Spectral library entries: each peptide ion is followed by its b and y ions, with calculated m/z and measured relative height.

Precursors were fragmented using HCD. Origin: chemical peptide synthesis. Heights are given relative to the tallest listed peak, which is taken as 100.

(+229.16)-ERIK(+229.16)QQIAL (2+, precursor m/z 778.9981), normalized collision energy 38
132.102|2 [y1]
203.139|3 [y2]
359.213|4 [b1]
493.332|7 [b4(2+)]
515.314|7 [b2]
557.361|18 [b5(2+)]
599.895|15 [y8(2+)]
621.390|100 [b6(2+)]
628.398|2 [b3]
677.932|63 [b7(2+)]
713.451|48 [b8(2+)]
929.598|5 [y6]
985.656|1 [b4]
1042.682|3 [y7]
1113.714|2 [b5]
1241.773|4 [b6]
1354.857|1 [b7]

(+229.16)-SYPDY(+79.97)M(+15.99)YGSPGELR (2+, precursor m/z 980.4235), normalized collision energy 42
175.119|44 [y1]
288.203|53 [y2]
317.202|100 [b1]
417.246|4 [y3]
474.267|4 [y4]
480.266|52 [b2]
571.320|38 [y5]
577.318|2 [b3]
658.352|7 [y6]
692.345|28 [b4]
715.373|10 [y7]
878.437|8 [y8]
935.375|4 [b5]

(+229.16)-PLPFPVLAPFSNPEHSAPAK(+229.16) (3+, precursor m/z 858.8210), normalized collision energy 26
420.250|50 [y6(2+)]
440.307|50 [b2]
533.298|50 [y8(2+)]
544.366|100 [y3]
615.403|25 [y4]
702.435|50 [y5]
755.896|50 [y12(2+)]
937.014|50 [b15(2+)]
1016.049|50 [b17(2+)]
1064.671|50 [b8]
1068.078|50 [y18(2+)]